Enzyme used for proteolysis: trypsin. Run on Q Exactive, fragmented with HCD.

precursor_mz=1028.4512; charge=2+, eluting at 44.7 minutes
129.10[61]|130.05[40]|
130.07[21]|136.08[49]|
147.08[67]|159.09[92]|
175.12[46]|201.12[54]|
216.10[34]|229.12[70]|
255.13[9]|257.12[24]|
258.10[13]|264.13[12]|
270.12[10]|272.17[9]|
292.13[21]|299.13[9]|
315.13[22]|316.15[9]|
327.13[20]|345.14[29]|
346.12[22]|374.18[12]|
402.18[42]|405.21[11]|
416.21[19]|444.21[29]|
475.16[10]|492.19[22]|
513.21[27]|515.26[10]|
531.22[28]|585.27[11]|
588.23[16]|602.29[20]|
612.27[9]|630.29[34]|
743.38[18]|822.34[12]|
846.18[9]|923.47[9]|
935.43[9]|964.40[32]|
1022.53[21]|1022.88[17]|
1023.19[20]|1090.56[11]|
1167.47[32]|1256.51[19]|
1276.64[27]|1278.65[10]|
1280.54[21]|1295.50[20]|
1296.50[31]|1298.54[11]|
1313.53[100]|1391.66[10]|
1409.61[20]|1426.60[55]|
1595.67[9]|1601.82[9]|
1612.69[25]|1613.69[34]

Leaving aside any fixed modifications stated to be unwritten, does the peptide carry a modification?
Yep: carbamidomethylation on C15.

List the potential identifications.
VESGAWIGYEHTSFC(cam)GQQ
ID confidence: very high, 99%

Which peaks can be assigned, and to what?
{"1313.53": "y11", "159.09": "immonium W", "229.12": "b2", "147.08": "y1", "1426.60": "y12", "201.12": "a2", "136.08": "immonium Y", "402.18": "SGAW internal", "130.05": "y1-NH3", "1613.69": "y13 isotope", "630.29": "b6", "216.10": "SGA internal", "964.40": "y8", "1296.50": "y11-NH3", "345.14": "ESGA internal", "444.21": "b5", "531.22": "YEHT internal", "1612.69": "y13", "257.12": "y2-H2O", "315.13": "y3-NH3", "492.19": "y4", "346.12": "C(cam)GQ internal", "1295.50": "y11-H2O", "602.29": "a6", "1256.51": "y10", "416.21": "a5", "743.38": "b7", "258.10": "y2-NH3", "475.16": "y4-NH3", "1595.67": "y13-NH3", "316.15": "b3", "612.27": "b6-H2O"}